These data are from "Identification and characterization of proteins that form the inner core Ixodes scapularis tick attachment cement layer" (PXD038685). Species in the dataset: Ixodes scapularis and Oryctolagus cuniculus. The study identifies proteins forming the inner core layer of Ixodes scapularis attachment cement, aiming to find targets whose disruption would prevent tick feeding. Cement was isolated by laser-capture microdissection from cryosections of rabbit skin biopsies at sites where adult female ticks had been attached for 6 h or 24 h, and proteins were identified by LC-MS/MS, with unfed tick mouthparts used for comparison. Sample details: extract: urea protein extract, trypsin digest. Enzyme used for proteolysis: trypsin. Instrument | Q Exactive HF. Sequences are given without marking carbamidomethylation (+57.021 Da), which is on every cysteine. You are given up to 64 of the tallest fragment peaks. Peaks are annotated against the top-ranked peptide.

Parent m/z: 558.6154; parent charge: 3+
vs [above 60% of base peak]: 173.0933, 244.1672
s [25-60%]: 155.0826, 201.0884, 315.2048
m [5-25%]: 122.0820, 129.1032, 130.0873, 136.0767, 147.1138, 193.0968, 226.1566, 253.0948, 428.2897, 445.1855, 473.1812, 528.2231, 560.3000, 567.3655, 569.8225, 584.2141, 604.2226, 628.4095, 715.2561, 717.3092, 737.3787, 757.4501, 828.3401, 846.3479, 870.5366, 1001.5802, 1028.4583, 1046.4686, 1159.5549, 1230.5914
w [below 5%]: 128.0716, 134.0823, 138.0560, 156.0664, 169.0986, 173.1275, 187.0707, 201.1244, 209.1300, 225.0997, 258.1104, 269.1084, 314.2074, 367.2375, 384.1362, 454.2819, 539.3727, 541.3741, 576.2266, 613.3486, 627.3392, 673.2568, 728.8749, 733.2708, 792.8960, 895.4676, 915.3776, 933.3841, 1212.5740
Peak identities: 129.1032 -> y1-H2O | 130.0873 -> y1-NH3 | 136.0767 -> imm(Y) | 147.1138 -> y1 | 169.0986 -> int. AP | 173.0933 -> a2 | 187.0707 -> int. EG | 201.0884 -> b2 | 201.1244 -> int. SL | 225.0997 -> int. DH-CO | 226.1566 -> y2-H2O | 244.1672 -> y2 | 253.0948 -> int. DH | 258.1104 -> b3 | 269.1084 -> int. HM | 314.2074 -> int. SLL | 315.2048 -> y3 | 384.1362 -> int. DHM | 428.2897 -> y4 | 473.1812 -> int. GYDH | 541.3741 -> y5 | 569.8225 -> y10++ | 627.3392 -> y11++ | 628.4095 -> y6 | 673.2568 -> b6 | 737.3787 -> y13++ | 757.4501 -> y7 | 792.8960 -> y14-H2O++ | 870.5366 -> y8 | 1001.5802 -> y9
Possible peptides:
#1 AEGYDHMLESLLAPK	confident
Theoretical neutral mass: 1672.8131 Da
Precursor mass error: +6.8 ppm
Intensity explained: 68%
Protein's organism: Ixodes scapularis
Neutral mass: 1672.824 Da
Order taken from the database: A1-E2